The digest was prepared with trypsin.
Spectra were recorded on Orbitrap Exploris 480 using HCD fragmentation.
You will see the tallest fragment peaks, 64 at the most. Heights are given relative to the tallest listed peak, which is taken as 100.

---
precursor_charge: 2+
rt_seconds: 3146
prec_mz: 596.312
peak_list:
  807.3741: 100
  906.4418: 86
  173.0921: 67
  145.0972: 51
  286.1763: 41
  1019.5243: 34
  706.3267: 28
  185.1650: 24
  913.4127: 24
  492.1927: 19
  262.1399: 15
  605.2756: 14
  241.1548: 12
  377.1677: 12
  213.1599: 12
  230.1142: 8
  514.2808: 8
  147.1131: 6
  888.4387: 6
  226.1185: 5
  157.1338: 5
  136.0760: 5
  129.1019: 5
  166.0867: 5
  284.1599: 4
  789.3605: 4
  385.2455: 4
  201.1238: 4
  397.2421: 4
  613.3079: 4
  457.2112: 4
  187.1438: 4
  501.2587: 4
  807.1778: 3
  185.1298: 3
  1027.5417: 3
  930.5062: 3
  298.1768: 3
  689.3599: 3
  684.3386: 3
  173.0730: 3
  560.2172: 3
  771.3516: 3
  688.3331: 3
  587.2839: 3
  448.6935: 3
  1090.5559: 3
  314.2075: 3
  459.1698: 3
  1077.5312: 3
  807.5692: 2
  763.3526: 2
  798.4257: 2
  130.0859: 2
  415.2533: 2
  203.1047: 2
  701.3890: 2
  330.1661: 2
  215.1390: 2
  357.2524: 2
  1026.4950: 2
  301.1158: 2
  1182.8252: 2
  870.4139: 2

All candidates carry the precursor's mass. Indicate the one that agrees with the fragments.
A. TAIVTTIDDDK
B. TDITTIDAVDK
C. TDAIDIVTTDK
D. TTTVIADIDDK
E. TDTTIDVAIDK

Option A: TAIVTTIDDDK. Count the b and y ions that match: 13 for A, 4 for B, 3 for C, 6 for D and 3 for E.

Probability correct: 99%
Explained peaks: 807.3741: y_7 | 906.4418: y_8 | 173.0921: b_2 | 145.0972: a_2 | 286.1763: b_3 | 1019.5243: y_9 | 706.3267: y_6 | 185.1650: internal IV-28 | 492.1927: y_4 | 262.1399: y_2 | 605.2756: y_5 | 377.1677: y_3 | 213.1599: internal IV | 147.1131: y_1 | 888.4387: y_8-18 | 157.1338: internal AI-28 | 129.1019: y_1-18 | 789.3605: y_7-18 | 385.2455: b_4 | 201.1238: internal VT | 187.1438: internal TI-28 | 501.2587: y_9-18^2 | 185.1298: internal AI | 1090.5559: y_10 | 314.2075: internal IVT | 459.1698: internal IDDD | 130.0859: y_1-17 | 415.2533: internal IVTT | 203.1047: internal TT | 330.1661: internal TID | 215.1390: internal TI | 357.2524: a_4